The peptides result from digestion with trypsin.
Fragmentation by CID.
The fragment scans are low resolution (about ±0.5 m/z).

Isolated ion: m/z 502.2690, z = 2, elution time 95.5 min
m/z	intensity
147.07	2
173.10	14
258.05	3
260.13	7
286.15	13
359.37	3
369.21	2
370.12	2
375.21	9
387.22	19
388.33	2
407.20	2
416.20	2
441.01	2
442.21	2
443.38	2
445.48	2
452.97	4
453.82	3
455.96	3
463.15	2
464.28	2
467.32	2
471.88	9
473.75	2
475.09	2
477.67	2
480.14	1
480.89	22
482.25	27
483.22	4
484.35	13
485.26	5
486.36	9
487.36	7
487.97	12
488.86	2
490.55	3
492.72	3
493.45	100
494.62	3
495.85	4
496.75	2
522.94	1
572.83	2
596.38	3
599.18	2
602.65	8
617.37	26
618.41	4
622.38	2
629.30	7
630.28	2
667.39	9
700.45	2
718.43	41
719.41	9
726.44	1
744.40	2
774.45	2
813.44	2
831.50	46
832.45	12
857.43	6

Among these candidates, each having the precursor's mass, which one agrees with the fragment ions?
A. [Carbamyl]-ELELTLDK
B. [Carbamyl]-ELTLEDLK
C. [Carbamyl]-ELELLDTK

The answer is B.

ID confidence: probable, 90%
Ion assignments: y2 at 260.13; y3 at 375.21; y5 at 617.37; y6 at 718.43; y7 at 831.50; y7(2+) at 416.20; b1 at 173.10; b2 at 286.15; b3 at 387.22; b5 at 629.30; b6 at 744.40; b7 at 857.43; y4-H2O at 486.36; b3-H2O at 369.21; b4-H2O at 482.25; parent-H2O(2+) at 493.45; b3+i at 388.33; b4-H2O+i at 483.22; y5+i at 618.41; b5+i at 630.28; y6+i at 719.41; y7+i at 832.45